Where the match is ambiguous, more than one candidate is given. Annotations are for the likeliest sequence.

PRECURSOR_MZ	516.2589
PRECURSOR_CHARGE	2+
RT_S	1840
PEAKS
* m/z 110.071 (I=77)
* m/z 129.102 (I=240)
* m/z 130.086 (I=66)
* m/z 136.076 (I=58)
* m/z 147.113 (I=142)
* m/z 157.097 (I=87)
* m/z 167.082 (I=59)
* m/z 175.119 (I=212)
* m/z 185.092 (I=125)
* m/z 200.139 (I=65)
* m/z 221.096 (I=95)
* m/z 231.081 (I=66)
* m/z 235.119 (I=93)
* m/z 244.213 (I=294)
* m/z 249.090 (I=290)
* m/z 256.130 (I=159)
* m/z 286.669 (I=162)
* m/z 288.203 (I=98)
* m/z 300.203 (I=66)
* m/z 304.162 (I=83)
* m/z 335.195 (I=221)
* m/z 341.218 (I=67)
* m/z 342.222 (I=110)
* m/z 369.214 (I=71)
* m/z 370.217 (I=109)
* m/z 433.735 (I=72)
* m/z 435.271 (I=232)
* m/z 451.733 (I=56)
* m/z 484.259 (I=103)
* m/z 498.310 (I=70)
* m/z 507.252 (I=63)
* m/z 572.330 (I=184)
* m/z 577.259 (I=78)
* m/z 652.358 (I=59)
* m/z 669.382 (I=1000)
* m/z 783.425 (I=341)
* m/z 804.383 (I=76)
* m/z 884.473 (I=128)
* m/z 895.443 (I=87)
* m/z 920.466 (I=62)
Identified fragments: 175.119 -> y1 +R, 288.203 -> y2 +I, 435.271 -> y3 +F, 572.330 -> y4 +H, 286.669 -> y4^2, 669.382 -> y5 +P, 335.195 -> y5^2, 783.425 -> y6 +N, 884.473 -> y7 +T, 249.090 -> b2 +M[+15.9949]T, 652.358 -> y5-17, 433.735 -> y7-18^2, 185.092 -> b2-64, 231.081 -> b2-18, 221.096 -> a2, 484.259 -> p-64^2, 507.252 -> p-18^2, 235.119 -> PH internal, 110.071 -> immonium H
Likeliest peptide: M[+15.9949]TNPHFIR (0.99)
Modifications: oxidation on M1 | Elemental formula: C45H70N14O12S | Error: +1.4 ppm | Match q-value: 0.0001 | Protein match: Myosin heavy chain (EHI_110180, C4LU72) | Neutral mass: 1030.503 Da | Stretches of unproven order: none

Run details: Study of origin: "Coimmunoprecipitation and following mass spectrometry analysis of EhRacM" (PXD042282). Species: Entamoeba histolytica HM-1:IMSS. The sample: strain: HM-1:IMSS; material: trophozoites; genotype: empty vector (pEhEx-HA mock); treatment: DSP crosslinking; medium: BIS medium; extract: anti-HA co-immunoprecipitation eluate. The digesting enzyme was trypsin. MS/MS acquired on Orbitrap Fusion Lumos.